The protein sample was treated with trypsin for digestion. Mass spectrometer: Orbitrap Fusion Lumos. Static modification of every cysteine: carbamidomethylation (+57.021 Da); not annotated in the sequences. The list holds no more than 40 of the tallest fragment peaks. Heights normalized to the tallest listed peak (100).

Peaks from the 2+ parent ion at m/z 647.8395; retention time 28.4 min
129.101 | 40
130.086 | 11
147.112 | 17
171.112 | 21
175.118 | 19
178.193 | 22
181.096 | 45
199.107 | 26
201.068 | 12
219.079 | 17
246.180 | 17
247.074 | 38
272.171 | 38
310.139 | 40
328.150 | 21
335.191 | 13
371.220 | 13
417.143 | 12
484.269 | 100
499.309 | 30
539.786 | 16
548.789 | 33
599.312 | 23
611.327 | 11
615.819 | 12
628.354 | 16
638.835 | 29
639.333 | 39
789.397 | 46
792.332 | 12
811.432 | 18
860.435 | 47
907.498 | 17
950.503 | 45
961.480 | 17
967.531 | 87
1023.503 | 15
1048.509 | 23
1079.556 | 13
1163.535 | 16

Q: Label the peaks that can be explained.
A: 175.12 y1+ +R, 272.17 y2+ +P, 499.31 y4+ +AR, 628.35 y5+ +E, 371.22 y6++ +I, 967.53 y8+ +PE, 484.27 y8++, 548.79 y9++ +E, 599.31 y10++ +T, 199.11 b2+ +PT, 328.15 b3+ +E, 1023.50 b9+, 611.33 y5-NH3+, 950.50 y8-NH3+, 1079.56 y9-NH3+, 539.79 y9-H2O++, 181.10 b2-H2O+, 310.14 b3-H2O+, 171.11 a2+, 638.84 precursor-H2O++, 639.33 precursor-NH3++

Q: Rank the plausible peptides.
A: PTEPEIEARPR - 99%

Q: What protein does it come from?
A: Monocarboxylate transporter 3 (SLC16A8, O95907), residues 488 to 498.

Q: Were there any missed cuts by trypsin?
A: No.

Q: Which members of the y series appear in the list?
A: y1, y2, y4, y5, y6, y8, y9 and y10.

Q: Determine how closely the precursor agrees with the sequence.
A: Calc. m/z 647.8411, error -2.5 ppm.